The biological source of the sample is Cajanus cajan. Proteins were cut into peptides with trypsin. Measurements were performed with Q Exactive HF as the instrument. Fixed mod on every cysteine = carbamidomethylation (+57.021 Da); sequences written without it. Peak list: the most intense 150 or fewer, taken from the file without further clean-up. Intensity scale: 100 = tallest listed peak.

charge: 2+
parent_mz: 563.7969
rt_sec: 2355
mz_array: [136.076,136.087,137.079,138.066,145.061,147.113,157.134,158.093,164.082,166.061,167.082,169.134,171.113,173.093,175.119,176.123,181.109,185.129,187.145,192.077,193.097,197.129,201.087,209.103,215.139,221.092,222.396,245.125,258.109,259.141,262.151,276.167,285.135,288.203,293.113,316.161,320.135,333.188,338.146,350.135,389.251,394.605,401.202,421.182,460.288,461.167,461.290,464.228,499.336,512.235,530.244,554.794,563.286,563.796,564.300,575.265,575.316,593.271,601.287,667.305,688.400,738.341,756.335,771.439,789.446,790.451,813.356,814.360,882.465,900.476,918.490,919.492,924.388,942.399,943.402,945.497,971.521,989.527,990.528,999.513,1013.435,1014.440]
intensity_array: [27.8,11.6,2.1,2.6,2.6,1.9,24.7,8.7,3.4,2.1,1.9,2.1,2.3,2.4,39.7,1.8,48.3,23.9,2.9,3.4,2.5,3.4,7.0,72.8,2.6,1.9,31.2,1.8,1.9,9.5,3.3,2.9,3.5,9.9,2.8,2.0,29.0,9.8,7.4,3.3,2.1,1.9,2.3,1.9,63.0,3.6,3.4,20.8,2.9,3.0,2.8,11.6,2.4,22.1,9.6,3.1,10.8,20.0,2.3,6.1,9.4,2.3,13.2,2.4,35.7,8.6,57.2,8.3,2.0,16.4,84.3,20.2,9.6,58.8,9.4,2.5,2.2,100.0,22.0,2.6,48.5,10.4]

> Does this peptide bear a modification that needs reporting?
Negative.

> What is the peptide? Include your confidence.
1) HAETLDAITR, 0.99

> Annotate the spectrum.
[(989.53, "y9"), (918.49, "y8"), (209.10, "b2"), (460.29, "y4"), (181.11, "a2"), (175.12, "y1"), (789.45, "y7"), (320.14, "b3-18"), (157.13, "internal AI-28"), (185.13, "internal AI"), (563.80, "precursor(2+)"), (990.53, "y9+i"), (919.49, "y8+i"), (900.48, "y8-18"), (554.79, "precursor-18(2+)"), (575.32, "y5"), (564.30, "precursor(2+)+i"), (259.14, "y2-17"), (688.40, "y6"), (158.09, "y1-17"), (790.45, "y7+i"), (338.15, "b3"), (201.09, "internal AE"), (667.31, "b6"), (461.29, "y4+i"), (197.13, "internal TL-18"), (276.17, "y2"), (187.15, "internal TL-28"), (215.14, "internal TL"), (173.09, "internal AE-28"), (771.44, "y7-18"), (738.34, "b7"), (401.20, "internal TLDA"), (971.52, "y9-18"), (389.25, "y3"), (421.18, "b4-18"), (176.12, "y1+i")]